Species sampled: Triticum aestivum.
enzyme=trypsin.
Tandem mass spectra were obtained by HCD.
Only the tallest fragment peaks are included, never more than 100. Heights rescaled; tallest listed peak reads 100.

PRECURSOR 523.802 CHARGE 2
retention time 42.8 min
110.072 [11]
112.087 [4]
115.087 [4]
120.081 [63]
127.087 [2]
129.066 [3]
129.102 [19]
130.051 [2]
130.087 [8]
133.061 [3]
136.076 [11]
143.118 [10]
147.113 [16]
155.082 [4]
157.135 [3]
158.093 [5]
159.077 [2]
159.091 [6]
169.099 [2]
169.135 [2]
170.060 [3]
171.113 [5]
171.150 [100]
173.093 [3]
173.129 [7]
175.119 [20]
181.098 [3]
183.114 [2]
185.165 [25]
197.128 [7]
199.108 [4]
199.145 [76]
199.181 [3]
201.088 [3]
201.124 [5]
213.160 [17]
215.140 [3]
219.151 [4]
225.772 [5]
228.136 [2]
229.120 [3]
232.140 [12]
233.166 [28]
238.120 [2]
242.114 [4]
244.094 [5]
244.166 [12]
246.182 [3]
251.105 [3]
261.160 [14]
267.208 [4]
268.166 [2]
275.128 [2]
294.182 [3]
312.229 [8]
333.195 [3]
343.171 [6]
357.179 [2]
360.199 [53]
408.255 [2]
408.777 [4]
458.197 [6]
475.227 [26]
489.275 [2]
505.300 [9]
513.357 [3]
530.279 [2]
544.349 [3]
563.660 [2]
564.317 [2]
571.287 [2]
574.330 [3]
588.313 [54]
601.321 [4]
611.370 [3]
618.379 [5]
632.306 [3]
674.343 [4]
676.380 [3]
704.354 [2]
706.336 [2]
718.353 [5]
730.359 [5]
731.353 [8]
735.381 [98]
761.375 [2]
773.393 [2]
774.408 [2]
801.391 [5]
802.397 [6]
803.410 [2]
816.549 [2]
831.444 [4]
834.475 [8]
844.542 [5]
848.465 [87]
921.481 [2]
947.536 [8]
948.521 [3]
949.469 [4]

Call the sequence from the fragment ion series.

The 2+ precursor at m/z 523.802 corresponds to a neutral mass of 1045.589 Da.

In the y series, reading runs from the C-terminus and begins at water plus a proton (19.018):
y1 175.119: +156.101 = R
y2 232.140: +57.021 = G
y3 360.199: +128.059 = Q
y4 475.227: +115.028 = D
y5 588.313: +113.086 = L/I
y6 735.381: +147.068 = F
y7 848.465: +113.084 = L/I
y8 947.536: +99.071 = V
Last y -> MH+ (whole peptide): 99.06 = V

b-ion series, N-terminus onward, starting at 1.007 (a proton):
b2 199.145: +198.138 = possibly V + V
b3 312.229: +113.084 = L/I

The match is the peptide VVIFLDQGR. Its calculated mass is 1045.592 Da. The steps do not tell L from I, so the letters chosen there are not shown by the ladders.

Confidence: 99%
Assignments: 175.119 is y1, 232.140 is y2, 360.199 is y3, 475.227 is y4, 238.120 is y4^2, 588.313 is y5, 735.381 is y6, 848.465 is y7, 947.536 is y8, 199.145 is b2, 312.229 is b3, 158.093 is y1-NH3, 343.171 is y3-NH3, 458.197 is y4-NH3, 571.287 is y5-NH3, 718.353 is y6-NH3, 831.444 is y7-NH3, 171.150 is a2, 185.165 is int VI-CO, 201.124 is int LD-CO, 213.160 is int VI, 229.120 is int LD, 233.166 is int IF-CO, 244.094 is int DQ, 261.160 is int IF, 357.179 is int LDQ, 489.275 is int IFLD, 112.087 is R-NH3 immonium, 120.081 is F immonium
Another precursor seems to contribute: MREIAEAFLGTTVK (3+, m/z 522.62): 147.113 is y1, 246.182 is y2, 505.300 is y5, 530.279 is b4, 730.359 is b6, 801.391 is b7